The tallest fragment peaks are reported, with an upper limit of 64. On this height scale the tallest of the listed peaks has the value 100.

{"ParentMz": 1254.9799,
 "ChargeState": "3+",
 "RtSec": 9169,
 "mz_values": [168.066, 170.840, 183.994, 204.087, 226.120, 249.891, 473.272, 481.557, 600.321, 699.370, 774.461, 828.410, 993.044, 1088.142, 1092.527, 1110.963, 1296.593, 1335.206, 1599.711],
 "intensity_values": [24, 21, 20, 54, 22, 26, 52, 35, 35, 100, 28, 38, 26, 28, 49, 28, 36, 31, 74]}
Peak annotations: y(4) 473.272 | y(6) 699.370 | y(7) 828.410 | y(9) 1092.527 | y(11) 1296.593 | y(14) 1599.711 | b(6) 600.321 | b(15)(2+) 774.461
Best candidate: APNAFVTKPLGPLQIFLENLSTDGFYTEPEPTQK, low, 60% / something unlisted, low, 40%
Neutral mass: 3761.918 Da

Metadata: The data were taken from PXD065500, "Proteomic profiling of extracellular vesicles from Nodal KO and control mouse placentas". Sample origin: Mus musculus. The sample: material: placental extracellular vesicles; time: embryonic day 10.5; extract: size exclusion chromatography EVs, gel band. Digestion was done with trypsin. Instrument used: Orbitrap Fusion.